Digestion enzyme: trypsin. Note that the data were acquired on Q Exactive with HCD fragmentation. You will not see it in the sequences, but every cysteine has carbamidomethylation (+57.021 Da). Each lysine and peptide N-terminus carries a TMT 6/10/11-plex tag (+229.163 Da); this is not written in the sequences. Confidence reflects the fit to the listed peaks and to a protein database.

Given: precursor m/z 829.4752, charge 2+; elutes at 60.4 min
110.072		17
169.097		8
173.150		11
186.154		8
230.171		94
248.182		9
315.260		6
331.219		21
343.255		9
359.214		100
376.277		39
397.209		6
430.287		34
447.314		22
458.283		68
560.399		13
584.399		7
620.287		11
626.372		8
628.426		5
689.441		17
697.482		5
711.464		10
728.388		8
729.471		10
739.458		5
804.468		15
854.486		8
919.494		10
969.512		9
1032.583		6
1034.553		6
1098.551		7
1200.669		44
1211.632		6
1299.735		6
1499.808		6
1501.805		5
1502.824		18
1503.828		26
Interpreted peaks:
- 169.097: internal PA
- 230.171: whole tag
- 331.219: a1
- 359.214: b1
- 376.277: y1
- 397.209: internal PALD
- 430.287: a2
- 447.314: y2
- 458.283: b2
- 560.399: y3
- 626.372: b4
- 689.441: y4
- 711.464: a5
- 739.458: b5
- 804.468: y5
- 854.486: b6
- 919.494: y6
- 969.512: b7
- 1032.583: y7
- 1098.551: b8
- 1200.669: y9
- 1211.632: b9
- 1299.735: y10
Peptide call: EVPALDDELAK (prob. 0.99)
Modified residues: only the fixed ones; Calculated mass: 1656.9340 Da; Share of listed intensity explained: 77%; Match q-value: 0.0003; Observed mass: 1656.936 Da; Residues whose order the peaks leave open: P3-A4